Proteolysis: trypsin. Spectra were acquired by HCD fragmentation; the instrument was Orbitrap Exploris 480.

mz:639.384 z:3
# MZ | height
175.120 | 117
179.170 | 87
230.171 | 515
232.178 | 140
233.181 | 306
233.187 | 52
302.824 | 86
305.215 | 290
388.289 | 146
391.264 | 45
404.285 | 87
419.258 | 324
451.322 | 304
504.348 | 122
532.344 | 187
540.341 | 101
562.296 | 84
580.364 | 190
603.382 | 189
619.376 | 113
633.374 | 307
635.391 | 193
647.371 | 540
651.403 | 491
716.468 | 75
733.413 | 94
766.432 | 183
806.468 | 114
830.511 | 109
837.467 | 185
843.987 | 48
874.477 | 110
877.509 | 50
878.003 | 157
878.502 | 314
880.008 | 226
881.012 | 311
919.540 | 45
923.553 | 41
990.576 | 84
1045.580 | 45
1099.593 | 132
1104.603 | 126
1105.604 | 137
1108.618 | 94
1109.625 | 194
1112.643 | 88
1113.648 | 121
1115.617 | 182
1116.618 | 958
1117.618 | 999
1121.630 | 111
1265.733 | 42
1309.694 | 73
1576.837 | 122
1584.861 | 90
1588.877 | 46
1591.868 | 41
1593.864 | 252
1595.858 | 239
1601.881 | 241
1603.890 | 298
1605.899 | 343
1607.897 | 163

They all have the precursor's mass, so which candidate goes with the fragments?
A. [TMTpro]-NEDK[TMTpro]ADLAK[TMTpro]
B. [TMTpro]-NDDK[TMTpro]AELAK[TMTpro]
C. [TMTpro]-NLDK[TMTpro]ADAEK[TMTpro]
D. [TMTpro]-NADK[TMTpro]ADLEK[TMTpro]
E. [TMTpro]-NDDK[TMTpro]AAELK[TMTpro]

It is C, [TMTpro]-NLDK[TMTpro]ADAEK[TMTpro]. How many b and y ions does each candidate match? 3 for A, 3 for B, 13 for C, 4 for D and 3 for E.

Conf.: 0.99
Matched peaks:
whole tag: 305.215
a1: 391.264
b1: 419.258
y1: 451.322
a2: 504.348
b2: 532.344
b4 2+: 540.341
y2: 580.364
a3: 619.376
b6 2+: 633.374
y6 2+: 635.391
b3: 647.371
y3: 651.403
b8 2+: 733.413
y4: 766.432
y5: 837.467
b6: 1265.733
Probably co-isolated: [TMTpro]-VQAINVSSR, 2+, precursor 639.38. Ions: y1 175.120, y5 562.296, b3 603.382, b4 716.468, b5 830.511, y8 874.477